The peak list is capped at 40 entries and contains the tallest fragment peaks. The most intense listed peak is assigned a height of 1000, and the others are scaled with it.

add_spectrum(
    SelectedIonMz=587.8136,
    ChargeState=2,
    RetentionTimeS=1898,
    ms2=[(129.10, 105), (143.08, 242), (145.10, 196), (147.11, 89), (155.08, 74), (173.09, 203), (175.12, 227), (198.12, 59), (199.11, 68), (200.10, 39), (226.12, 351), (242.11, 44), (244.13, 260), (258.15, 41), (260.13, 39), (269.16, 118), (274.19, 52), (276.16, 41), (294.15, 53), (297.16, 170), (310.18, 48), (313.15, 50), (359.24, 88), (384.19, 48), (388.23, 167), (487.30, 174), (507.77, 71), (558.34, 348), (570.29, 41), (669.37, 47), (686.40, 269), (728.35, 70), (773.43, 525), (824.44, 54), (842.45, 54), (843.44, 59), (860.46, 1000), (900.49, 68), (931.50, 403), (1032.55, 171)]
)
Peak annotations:
* 860.46 = y8
* 773.43 = y7
* 931.50 = y9
* 226.12 = b3-H2O
* 558.34 = y5
* 686.40 = y6
* 244.13 = b3
* 143.08 = b2
* 175.12 = y1
* 173.09 = AT internal
* 145.10 = AT-CO internal
* 487.30 = y4
* 1032.55 = y10
* 297.16 = b4-H2O
* 388.23 = y3
* 155.08 = AT-H2O internal
* 507.77 = y10-H2O²⁺
* 843.44 = y8-NH3
* 842.45 = y8-H2O
* 274.19 = y2
* 384.19 = b5-H2O
* 669.37 = y6-NH3
* 242.11 = TAS-H2O internal
* 200.10 = QA internal
* 260.13 = TAS internal
Possible sequences:
1. AATASSQAVNVR: 0.99
Mods: none | Share of listed intensity explained: 84% | Bond coverage: 10 of 11 | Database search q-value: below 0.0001 | Protein: Salivary secreted peptide (100216500, A0A8R2R6D1)

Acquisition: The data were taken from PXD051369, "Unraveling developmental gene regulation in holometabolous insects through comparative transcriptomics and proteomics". The sample is from Bombyx mori. Conditions of this sample: material: whole animal; time: pupa, day 3 post-pupation; stage: pupa. The proteins had been digested by trypsin. Fragmentation by HCD; spectra measured on Orbitrap Exploris 480.